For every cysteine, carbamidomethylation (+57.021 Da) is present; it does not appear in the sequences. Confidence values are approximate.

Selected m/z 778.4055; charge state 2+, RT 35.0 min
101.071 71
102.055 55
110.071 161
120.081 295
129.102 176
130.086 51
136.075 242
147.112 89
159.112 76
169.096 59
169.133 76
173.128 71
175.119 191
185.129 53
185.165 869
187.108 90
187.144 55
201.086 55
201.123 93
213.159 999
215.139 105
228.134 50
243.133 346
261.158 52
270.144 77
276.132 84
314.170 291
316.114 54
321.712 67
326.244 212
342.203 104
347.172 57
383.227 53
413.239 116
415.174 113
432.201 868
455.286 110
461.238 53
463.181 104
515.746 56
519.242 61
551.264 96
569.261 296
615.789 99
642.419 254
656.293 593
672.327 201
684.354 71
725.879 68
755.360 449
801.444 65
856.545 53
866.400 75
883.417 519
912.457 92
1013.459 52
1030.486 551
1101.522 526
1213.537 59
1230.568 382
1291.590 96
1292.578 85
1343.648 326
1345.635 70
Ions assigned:
101.07: Imm-Q
102.06: Imm-E
110.07: Imm-H
120.08: Imm-F
159.11: int VS-CO
169.10: int VS-H2O
175.12: y1
185.17: a2
187.11: int VS
201.09: int EA
213.16: b2
215.14: int LE-CO
228.13: int QV
243.13: int LE
276.13: int FQ
314.17: int LEA
326.24: b3
342.20: int VLE
347.17: int AFQ
413.24: int VLEA
415.17: y3-NH3
432.20: y3
455.29: b4
461.24: int LEAF
515.75: y8²⁺
551.26: y9²⁺
569.26: y4
615.79: y10²⁺
656.29: y5
672.33: y11²⁺
755.36: y6
801.44: b7
866.40: y7-NH3
883.42: y7
1013.46: y8-NH3
1030.49: y8
1101.52: y9
1213.54: y10-NH3
1230.57: y10
1343.65: y11
Best hit: LVLEAFQVSHPCR (prob. 99%)
Chemical formula: C69H110N20O19S | Calculated mass: 1554.7977 Da | Error: -0.8 ppm | Order taken from the database: L1-V2, P11-C12

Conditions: The sample was obtained from Homo sapiens. Conditions of this sample: run type: fraction series; strain: MHCC97H; material: cells; health: hepatocellular carcinoma; method: Q Exactive, data-dependent LC-MS/MS. Fragmented by HCD.